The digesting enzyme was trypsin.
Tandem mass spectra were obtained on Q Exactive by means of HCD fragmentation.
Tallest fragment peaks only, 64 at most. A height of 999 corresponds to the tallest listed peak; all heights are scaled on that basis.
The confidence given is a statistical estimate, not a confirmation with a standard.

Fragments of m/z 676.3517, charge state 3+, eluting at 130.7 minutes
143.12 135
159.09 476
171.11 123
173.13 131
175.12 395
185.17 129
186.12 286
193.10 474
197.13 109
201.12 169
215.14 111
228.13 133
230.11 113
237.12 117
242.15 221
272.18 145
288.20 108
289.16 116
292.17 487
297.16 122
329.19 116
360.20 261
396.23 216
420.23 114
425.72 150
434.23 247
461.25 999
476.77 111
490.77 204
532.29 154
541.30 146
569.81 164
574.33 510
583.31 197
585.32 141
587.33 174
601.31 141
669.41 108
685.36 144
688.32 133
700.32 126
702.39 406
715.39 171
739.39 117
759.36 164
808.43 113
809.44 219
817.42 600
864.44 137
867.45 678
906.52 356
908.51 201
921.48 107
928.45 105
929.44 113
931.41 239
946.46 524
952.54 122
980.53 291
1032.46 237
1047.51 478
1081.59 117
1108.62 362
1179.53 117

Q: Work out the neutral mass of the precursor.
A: In daltons, 2026.033, from (m/z − 1.00728) × 3.

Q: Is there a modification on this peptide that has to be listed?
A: Negative.

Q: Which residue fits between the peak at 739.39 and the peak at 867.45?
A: The gap equals 128.06 and corresponds to glutamine (Q), which has a residue mass of 128.06.

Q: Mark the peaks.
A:
159.09 imm W
175.12 y1+
197.13 internal LT-H2O
215.14 internal LT
242.15 internal QL
272.18 a2+
289.16 y2+
360.20 y3+
396.23 internal PGQL
425.72 b7-NH3++
434.23 b7++
461.25 y4+
490.77 b8++
532.29 b9-H2O++
541.30 b9++
574.33 y5+
585.32 b4+
685.36 y6-NH3+
702.39 y6+
739.39 b6+
817.42 y7+
864.44 y15++
867.45 b7+
928.45 y8-H2O+
929.44 y8-NH3+
946.46 y8+
952.54 a8+
980.53 b8+
1047.51 y9+
1081.59 b9+

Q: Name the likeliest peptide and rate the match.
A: WLREPGQLTEDQITANR, firm

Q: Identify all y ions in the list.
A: y1, y2, y3, y4, y5, y6, y7, y8, y9 and y15.

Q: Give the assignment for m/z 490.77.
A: m/z 490.77 represents b8++, namely the first 8 residues (WLREPGQL), charge 2+.

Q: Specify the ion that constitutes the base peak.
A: Peak m/z 461.25 -> y4+: the last 4 residues (TANR), charge 1+.